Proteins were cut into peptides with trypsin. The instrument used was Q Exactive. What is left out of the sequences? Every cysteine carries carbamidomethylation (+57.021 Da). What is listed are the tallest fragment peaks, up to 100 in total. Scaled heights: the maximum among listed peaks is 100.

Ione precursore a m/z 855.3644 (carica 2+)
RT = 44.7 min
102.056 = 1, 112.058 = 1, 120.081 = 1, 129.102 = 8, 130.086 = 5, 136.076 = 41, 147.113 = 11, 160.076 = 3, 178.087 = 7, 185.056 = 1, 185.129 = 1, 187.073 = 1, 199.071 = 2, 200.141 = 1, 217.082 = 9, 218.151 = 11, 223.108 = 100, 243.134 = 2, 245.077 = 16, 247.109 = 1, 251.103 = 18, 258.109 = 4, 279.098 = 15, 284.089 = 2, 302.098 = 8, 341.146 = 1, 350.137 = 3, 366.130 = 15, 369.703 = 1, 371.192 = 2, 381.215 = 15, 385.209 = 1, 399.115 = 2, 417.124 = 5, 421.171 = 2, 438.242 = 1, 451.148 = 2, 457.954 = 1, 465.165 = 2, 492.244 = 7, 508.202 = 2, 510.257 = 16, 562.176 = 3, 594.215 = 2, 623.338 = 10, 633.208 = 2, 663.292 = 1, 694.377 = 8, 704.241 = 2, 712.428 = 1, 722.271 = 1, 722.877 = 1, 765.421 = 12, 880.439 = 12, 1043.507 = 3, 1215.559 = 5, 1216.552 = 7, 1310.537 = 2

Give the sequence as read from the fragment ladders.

Neutral mass 1708.714 Da (precursor m/z 855.3644, 2+).

y series, C-terminal end first, starting from the mass of water plus a proton (19.018):
y1 147.113: +128.095 = K
y2 218.151: +71.038 = A
y3 381.215: +163.064 = Y
y4 510.257: +129.042 = E
y5 623.338: +113.081 = L/I
y6 694.377: +71.039 = A
y7 765.421: +71.044 = A
y8 880.439: +115.018 = D
y9 1043.507: +163.068 = Y
y11 1215.559: +172.052 = a gap, perhaps D + G
Step from the final y ion to the whole peptide (MH+): 494.16 = residues not identified by this step

Series: b; read from: N-terminus; start: a proton (1.007):
b2 251.103: +250.096 = a gap, perhaps S + Y
b3 366.130: +115.027 = D

From b 366.130, y 1215.559 and the neutral mass: 129.04 = E

These steps get as far as <gap 250.096>DE<gap 172.052>YDAALEYAK, leaving the gaps open. I and L are not distinguished.

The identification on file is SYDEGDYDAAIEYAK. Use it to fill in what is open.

250.096: SY, 250.095 by calculation
172.052: GD, 172.048 by calculation
Whole peptide: calculated 1708.710 Da, measured 1708.714.

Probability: 99%
Fragment ions: imm(E) = 102.056; y1-H2O+ = 129.102; y1-NH3+ = 130.086; imm(Y) = 136.076; y1+ = 147.113; internal AI = 185.129; internal EG = 187.073; y2-H2O+ = 200.141; internal DE-CO = 217.082; y2+ = 218.151; a2+ = 223.108; internal IE = 243.134; internal DE = 245.077; b2+ = 251.103; internal DAA = 258.109; internal YD = 279.098; internal DEG-H2O = 284.089; internal DEG = 302.098; internal YDA = 350.137; b3+ = 366.130; internal DAAI = 371.192; y3+ = 381.215; internal AAIE = 385.209; internal DEGD = 417.124; internal YDAA = 421.171; internal GDYD = 451.148; internal YDEG = 465.165; y4-H2O+ = 492.244; y4+ = 510.257; y5+ = 623.338; y6+ = 694.377; y7+ = 765.421; y8+ = 880.439; y9+ = 1043.507; y11+ = 1215.559; y11+ 13C = 1216.552